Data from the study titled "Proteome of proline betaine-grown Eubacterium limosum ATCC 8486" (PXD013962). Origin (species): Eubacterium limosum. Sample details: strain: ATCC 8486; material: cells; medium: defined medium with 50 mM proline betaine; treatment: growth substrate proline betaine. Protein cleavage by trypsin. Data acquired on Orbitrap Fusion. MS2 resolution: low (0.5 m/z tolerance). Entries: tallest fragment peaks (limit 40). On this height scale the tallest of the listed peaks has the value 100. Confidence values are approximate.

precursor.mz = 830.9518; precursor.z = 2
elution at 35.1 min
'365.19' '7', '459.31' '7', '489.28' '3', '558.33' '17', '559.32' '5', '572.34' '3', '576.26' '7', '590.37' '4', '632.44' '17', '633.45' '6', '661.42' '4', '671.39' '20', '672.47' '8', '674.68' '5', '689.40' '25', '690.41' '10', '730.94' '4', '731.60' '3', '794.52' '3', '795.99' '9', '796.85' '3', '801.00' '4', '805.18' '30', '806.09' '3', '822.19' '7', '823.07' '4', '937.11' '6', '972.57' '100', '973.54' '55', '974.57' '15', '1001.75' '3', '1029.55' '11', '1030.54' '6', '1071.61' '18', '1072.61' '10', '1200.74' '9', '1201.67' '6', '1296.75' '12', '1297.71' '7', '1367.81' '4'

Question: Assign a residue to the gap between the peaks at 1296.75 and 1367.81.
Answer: A residue mass of 71.04, that of alanine (A), matches the observed gap of 71.06.

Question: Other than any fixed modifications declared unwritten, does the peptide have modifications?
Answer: Modifications to report: none.

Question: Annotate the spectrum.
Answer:
365.19  y3+
632.44  y6+
972.57  y9+
1071.61  y10+
1200.74  y11+
730.94  y13++
590.37  b5+
689.40  b6+
1029.55  b9+
1296.75  b12+
1367.81  b13+
572.34  b5-H2O+
671.39  b6-H2O+
661.42  a6+
822.19  precursor-H2O++
633.45  y6+ iso1
672.47  b6-H2O+ iso1
690.41  b6+ iso1
973.54  y9+ iso1
1030.54  b9+ iso1
1072.61  y10+ iso1
1201.67  y11+ iso1
1297.71  b12+ iso1

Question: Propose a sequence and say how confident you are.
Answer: ISIFEVPDQPGIAFK
Estimated probability: 0.99

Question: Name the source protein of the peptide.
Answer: Aspartokinase (PTZ04_20275, A0ABT5UUG3), residues 264 to 278; the same sequence is also encoded elsewhere (other genes: 1).

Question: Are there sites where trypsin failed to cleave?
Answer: Zero.